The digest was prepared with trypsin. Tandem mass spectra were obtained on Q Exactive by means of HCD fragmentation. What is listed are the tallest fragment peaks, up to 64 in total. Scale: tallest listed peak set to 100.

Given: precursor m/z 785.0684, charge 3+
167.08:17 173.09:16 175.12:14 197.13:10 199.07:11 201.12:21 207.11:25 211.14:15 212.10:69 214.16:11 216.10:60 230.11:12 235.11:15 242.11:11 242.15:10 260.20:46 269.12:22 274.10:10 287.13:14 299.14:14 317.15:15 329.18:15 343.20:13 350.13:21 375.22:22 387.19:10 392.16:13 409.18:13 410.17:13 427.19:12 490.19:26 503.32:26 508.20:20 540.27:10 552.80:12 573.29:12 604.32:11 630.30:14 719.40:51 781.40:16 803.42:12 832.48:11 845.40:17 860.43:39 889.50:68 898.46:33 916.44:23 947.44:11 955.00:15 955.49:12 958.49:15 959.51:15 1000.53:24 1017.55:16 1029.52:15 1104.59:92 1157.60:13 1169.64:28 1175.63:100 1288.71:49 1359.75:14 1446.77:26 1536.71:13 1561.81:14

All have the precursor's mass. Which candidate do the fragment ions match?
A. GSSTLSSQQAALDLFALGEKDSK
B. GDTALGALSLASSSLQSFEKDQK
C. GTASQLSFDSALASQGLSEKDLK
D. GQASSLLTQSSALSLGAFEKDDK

C, which is GTASQLSFDSALASQGLSEKDLK.

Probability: 99%
Explained peaks:
  260.20 y2 +LK
  375.22 y3 +D
  503.32 y4 +K
  719.40 y6 +SE
  832.48 y7 +L
  889.50 y8 +G
  1017.55 y9 +Q
  1104.59 y10 +S
  552.80 y10 2+
  1175.63 y11 +A
  1288.71 y12 +L
  1359.75 y13 +A
  1446.77 y14 +S
  1561.81 y15 +D
  781.40 y15 2+
  898.46 y17 2+ +SF
  955.00 y18 2+ +L
  230.11 b3 +GTA
  317.15 b4 +S
  1000.53 y9-NH3
  212.10 b3-H2O
  299.14 b4-H2O
  427.19 b5-H2O
  540.27 b6-H2O
  173.09 TA internal
  201.12 LS internal
  207.11 SF-CO internal
  214.16 QL-CO internal
  216.10 SQ internal
  235.11 SF internal
  242.15 QL internal
  269.12 ASQ-H2O internal
  274.10 DSA internal
  287.13 ASQ internal
  329.18 SQL internal
  343.20 SALA internal
  350.13 SFD internal
  387.19 DSAL internal